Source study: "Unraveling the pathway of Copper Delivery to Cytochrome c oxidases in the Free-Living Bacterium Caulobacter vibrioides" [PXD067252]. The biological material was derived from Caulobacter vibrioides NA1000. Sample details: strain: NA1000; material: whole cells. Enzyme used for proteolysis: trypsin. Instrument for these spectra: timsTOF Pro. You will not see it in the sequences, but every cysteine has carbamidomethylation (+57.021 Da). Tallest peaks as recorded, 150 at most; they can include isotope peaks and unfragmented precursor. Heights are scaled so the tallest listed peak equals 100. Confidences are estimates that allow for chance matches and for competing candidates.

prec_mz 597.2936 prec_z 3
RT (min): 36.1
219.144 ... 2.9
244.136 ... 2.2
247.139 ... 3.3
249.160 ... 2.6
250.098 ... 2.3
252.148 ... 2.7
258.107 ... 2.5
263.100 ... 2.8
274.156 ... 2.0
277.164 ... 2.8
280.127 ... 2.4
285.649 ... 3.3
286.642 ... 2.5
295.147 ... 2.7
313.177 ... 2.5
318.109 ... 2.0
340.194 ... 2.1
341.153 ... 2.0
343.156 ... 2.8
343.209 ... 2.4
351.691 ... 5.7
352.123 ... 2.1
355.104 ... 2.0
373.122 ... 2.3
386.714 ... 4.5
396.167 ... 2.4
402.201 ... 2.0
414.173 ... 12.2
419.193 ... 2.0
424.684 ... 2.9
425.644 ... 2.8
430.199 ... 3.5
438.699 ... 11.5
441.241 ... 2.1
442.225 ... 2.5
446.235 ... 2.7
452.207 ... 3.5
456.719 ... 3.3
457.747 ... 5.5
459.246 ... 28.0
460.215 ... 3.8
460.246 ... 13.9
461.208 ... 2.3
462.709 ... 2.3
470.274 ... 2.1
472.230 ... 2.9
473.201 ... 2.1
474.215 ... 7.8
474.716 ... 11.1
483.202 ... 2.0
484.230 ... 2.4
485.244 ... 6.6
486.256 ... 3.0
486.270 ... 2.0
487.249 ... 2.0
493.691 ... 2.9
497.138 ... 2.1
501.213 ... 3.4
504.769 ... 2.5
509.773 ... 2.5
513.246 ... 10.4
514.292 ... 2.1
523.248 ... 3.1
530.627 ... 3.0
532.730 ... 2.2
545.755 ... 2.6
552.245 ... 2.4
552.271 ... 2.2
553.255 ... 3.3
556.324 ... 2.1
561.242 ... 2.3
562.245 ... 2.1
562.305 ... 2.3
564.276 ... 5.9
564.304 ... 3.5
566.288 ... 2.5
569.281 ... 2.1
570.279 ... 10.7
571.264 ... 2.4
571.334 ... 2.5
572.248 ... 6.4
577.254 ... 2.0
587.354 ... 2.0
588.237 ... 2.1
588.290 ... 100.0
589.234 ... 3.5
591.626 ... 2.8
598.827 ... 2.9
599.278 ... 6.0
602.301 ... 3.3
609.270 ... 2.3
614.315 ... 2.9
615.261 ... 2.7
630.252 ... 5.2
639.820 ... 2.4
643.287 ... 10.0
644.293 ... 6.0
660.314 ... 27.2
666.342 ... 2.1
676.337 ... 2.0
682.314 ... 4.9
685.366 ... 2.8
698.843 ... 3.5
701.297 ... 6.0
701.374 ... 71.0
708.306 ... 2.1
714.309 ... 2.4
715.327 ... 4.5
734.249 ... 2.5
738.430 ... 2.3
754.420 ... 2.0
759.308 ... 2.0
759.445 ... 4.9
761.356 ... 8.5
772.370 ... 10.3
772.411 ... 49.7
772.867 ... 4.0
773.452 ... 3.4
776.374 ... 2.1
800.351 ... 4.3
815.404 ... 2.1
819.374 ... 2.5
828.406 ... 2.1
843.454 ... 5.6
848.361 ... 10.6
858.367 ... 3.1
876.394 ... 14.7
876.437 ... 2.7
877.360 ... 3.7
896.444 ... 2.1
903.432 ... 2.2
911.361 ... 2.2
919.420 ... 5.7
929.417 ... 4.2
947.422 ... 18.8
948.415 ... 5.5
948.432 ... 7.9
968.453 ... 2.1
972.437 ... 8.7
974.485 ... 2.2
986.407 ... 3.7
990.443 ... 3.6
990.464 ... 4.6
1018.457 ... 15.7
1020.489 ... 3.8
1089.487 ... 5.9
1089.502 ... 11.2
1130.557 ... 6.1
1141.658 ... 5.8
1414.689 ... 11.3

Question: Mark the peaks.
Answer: 258.11 (internal DAA) | 295.15 (y2-NH3+) | 386.71 (y6++) | 438.70 (b7++) | 442.23 (y3-NH3+) | 457.75 (y8++) | 459.25 (y3+) | 460.25 (y3+ isotope) | 472.23 (y12+++) | 474.22 (b8++) | 501.21 (internal HFTD) | 513.25 (b4+) | 561.24 (internal FEHF) | 570.28 (y4-H2O+) | 571.26 (y4-NH3+) | 588.29 (y4+) | 591.63 (parent-NH3+++) | 660.31 (b5+) | 698.84 (y12-H2O++) | 701.37 (y5+) | 761.36 (b6+) | 772.37 (y13++) | 772.41 (y6+) | 772.87 (y13++ isotope) | 843.45 (y7+) | 876.39 (b7+) | 929.42 (b8-H2O+) | 947.42 (b8+) | 948.43 (b8+ isotope) | 990.46 (a9+) | 1018.46 (b9+) | 1089.50 (b10+) | 1130.56 (y10+) | 1414.69 (y12+)

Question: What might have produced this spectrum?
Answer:
#1 VFEHFTDAAALEFHR [0.99]